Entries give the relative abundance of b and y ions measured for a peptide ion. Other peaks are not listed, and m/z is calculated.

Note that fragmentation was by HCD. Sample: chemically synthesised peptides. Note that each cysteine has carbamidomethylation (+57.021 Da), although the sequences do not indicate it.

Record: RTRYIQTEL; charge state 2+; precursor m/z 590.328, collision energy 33
```text
132.102 ... 16 y1
261.145 ... 6 y2
289.164 ... 8 b4++
345.706 ... 9 b5++
362.192 ... 8 y3
409.735 ... 30 b6++
414.257 ... 7 b3
460.259 ... 20 b7++
490.251 ... 4 y4
512.277 ... 10 y8++
524.780 ... 100 b8++
690.405 ... 7 b5
922.499 ... 5 y7
1023.547 ... 18 y8
```

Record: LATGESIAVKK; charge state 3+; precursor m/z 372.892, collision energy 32
```text
147.113 ... 48 y1
185.128 ... 50 b2
223.160 ... 8 y4++
275.208 ... 89 y2
279.702 ... 2 y5++
286.176 ... 3 b3
323.218 ... 5 y6++
343.198 ... 2 b4
374.276 ... 38 y3
387.740 ... 3 y7++
416.250 ... 14 y8++
445.313 ... 100 y4
466.774 ... 19 y9++
502.293 ... 3 y10++
558.397 ... 21 y5
559.272 ... 4 b6
645.429 ... 66 y6
774.472 ... 23 y7
831.493 ... 59 y8
932.541 ... 5 y9
```

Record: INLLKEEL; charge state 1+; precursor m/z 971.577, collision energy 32
```text
132.102 ... 2 y1
228.134 ... 68 b2
341.218 ... 100 b3
390.187 ... 1 y3
454.302 ... 14 b4
518.282 ... 37 y4
582.397 ... 2 b5
631.366 ... 9 y5
711.440 ... 28 b6
744.450 ... 3 y6
840.483 ... 17 b7
858.493 ... 5 y7
```

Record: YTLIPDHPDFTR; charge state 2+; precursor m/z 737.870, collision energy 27
```text
265.118 ... 10 b2
378.202 ... 26 b3
386.690 ... 3 y6++
423.235 ... 5 y3
491.286 ... 9 b4
492.730 ... 35 y8++
549.272 ... 11 y9++
605.814 ... 5 y10++
635.315 ... 10 y5
656.338 ... 3 y11++
772.374 ... 23 y6
840.425 ... 2 b7
887.401 ... 2 y7
984.453 ... 100 y8
1052.505 ... 1 b9
1097.537 ... 5 y9
1210.621 ... 3 y10
```

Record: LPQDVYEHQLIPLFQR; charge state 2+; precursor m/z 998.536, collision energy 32
```text
175.119 ... 10 y1
211.144 ... 5 b2
303.178 ... 5 y2
339.203 ... 3 b3
450.246 ... 6 y3
454.230 ... 16 b4
553.298 ... 10 b5
563.330 ... 3 y4
576.338 ... 4 y9++
640.859 ... 1 y10++
660.383 ... 100 y5
716.361 ... 4 b6
722.391 ... 2 y11++
771.925 ... 4 y12++
773.467 ... 21 y6
829.438 ... 6 y13++
845.404 ... 7 b7
886.551 ... 24 y7
893.468 ... 2 y14++
941.994 ... 31 y15++
982.463 ... 9 b8
1014.609 ... 25 y8
1110.521 ... 16 b9
1151.668 ... 35 y9
1223.605 ... 20 b10
1280.711 ... 21 y10
1336.690 ... 18 b11
1443.774 ... 31 y11
1542.843 ... 6 y12
1546.826 ... 1 b13
1657.870 ... 8 y13
1785.928 ... 4 y14
```

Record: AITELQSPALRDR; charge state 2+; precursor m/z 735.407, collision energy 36
```text
175.119 ... 100 y1
185.128 ... 84 b2
286.176 ... 47 b3
290.146 ... 16 y2
364.214 ... 16 y6++
415.219 ... 47 b4
471.759 ... 11 y8++
528.303 ... 68 b5
592.823 ... 16 y10++
643.347 ... 53 y11++
699.889 ... 16 y12++
814.453 ... 21 y7
942.512 ... 16 y8
1184.638 ... 11 y10
1295.695 ... 47 b12
```

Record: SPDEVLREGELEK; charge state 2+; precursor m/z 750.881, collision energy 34
```text
147.113 ... 67 y1
185.092 ... 29 b2
276.155 ... 38 y2
300.119 ... 35 b3
389.239 ... 21 y3
429.162 ... 36 b4
492.243 ... 2 b9++
518.282 ... 2 y4
528.230 ... 14 b5
536.803 ... 2 y9++
556.765 ... 16 b10++
575.304 ... 10 y5
601.325 ... 29 y10++
641.314 ... 3 b6
658.838 ... 10 y11++
704.346 ... 9 y6
707.365 ... 41 y12++
797.415 ... 12 b7
860.447 ... 24 y7
973.531 ... 36 y8
983.479 ... 10 b9
1072.600 ... 28 y9
1112.522 ... 100 b10
1201.642 ... 21 y10
1225.606 ... 31 b11
1316.669 ... 36 y11
1354.649 ... 36 b12
1413.722 ... 4 y12
```

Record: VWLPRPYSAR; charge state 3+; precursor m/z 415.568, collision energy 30
```text
175.119 ... 8 y1
286.155 ... 13 b2
375.206 ... 2 y6++
423.733 ... 53 y7++
480.275 ... 100 y8++
573.314 ... 75 y9++
593.304 ... 15 y5
```

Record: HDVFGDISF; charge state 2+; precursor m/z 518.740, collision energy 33
```text
166.086 ... 100 y1
253.093 ... 23 b2
253.118 ... 48 y2
352.162 ... 22 b3
392.685 ... 3 b7++
436.201 ... 6 b8++
499.230 ... 11 b4
556.251 ... 10 b5
671.278 ... 94 b6
784.362 ... 23 b7
871.394 ... 5 b8
```

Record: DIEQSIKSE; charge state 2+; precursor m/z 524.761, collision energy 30
```text
148.060 ... 33 y1
229.118 ... 93 b2
235.092 ... 55 y2
282.155 ... 2 y5++
346.185 ... 2 y6++
358.161 ... 26 b3
363.187 ... 100 y3
410.706 ... 8 y7++
467.248 ... 3 y8++
476.271 ... 26 y4
486.219 ... 6 b4
563.304 ... 82 y5
573.251 ... 10 b5
686.336 ... 3 b6
691.362 ... 49 y6
820.405 ... 97 y7
901.463 ... 7 b8
```

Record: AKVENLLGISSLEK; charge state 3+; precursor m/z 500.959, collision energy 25
```text
147.113 ... 1 y1
200.139 ... 2 b2
276.155 ... 2 y2
282.155 ... 2 y5++
328.192 ... 5 b6++
338.697 ... 3 y6++
367.208 ... 1 y7++
384.734 ... 2 b7++
389.239 ... 2 y3
413.245 ... 1 b8++
423.750 ... 4 y8++
428.250 ... 2 b4
476.271 ... 5 y4
542.293 ... 12 b5
563.304 ... 33 y5
655.377 ... 61 b6
676.388 ... 9 y6
733.409 ... 100 y7
768.461 ... 5 b7
825.483 ... 12 b8
846.493 ... 9 y8
```

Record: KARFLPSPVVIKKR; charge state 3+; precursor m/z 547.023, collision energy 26
```text
175.119 ... 29 y1
322.234 ... 29 y5++
357.227 ... 14 b6++
400.742 ... 43 b7++
420.295 ... 100 y7++
431.309 ... 29 y3
449.269 ... 43 b8++
498.803 ... 86 b9++
544.393 ... 71 y4
548.337 ... 57 b10++
616.393 ... 14 b5
643.461 ... 100 y5
742.530 ... 29 y6
800.478 ... 29 b7
839.583 ... 29 y7
```

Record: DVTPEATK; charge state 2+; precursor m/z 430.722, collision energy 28
```text
147.113 ... 14 y1
215.103 ... 49 b2
248.160 ... 2 y2
273.150 ... 12 y5++
316.150 ... 12 b3
319.198 ... 8 y3
323.674 ... 16 y6++
413.203 ... 4 b4
448.240 ... 7 y4
545.293 ... 73 y5
646.341 ... 100 y6
```